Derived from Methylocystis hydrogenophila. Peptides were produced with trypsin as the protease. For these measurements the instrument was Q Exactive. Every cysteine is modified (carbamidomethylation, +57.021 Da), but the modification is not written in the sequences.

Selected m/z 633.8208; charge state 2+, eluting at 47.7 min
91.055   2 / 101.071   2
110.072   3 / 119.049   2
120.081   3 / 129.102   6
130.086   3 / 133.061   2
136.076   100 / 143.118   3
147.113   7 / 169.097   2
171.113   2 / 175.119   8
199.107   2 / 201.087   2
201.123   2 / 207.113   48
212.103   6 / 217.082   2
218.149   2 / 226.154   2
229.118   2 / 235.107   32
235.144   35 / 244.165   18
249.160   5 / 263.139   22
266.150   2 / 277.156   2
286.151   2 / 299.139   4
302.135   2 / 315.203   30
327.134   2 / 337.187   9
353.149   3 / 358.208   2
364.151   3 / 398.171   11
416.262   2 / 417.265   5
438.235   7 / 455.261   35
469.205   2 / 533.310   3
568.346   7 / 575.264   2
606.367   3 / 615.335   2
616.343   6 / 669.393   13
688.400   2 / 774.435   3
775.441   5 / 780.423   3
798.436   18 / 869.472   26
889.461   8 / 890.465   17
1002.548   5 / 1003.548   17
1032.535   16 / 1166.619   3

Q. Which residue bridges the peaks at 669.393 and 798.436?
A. For a gap of 129.043, the match is glutamate (E), with residue mass 129.043.

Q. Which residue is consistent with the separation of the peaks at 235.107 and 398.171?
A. The step is 163.064; tyrosine (Y) has residue mass 163.063 and matches it.

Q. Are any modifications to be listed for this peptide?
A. The answer is no.

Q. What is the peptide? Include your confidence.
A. {"AYYAETLPNPK": "99%"}

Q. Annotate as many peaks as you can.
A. 129.10 (y1-H2O+) | 130.09 (y1-NH3+) | 136.08 (imm Y) | 147.11 (y1+) | 201.09 (internal AE) | 207.11 (a2+) | 212.10 (internal PN) | 226.15 (y2-H2O+) | 235.11 (b2+) | 244.17 (y2+) | 299.14 (internal YY-CO) | 302.14 (internal AET) | 327.13 (internal YY) | 358.21 (y3+) | 364.15 (internal YAE) | 398.17 (b3+) | 438.24 (y4-NH3+) | 455.26 (y4+) | 469.21 (b4+) | 568.35 (y5+) | 669.39 (y6+) | 780.42 (y7-H2O+) | 798.44 (y7+) | 869.47 (y8+) | 1032.54 (y9+)

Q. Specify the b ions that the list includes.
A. b2, b3 and b4.

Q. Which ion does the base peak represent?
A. m/z: 136.076 | Ion: imm Y | Description: the immonium ion of tyrosine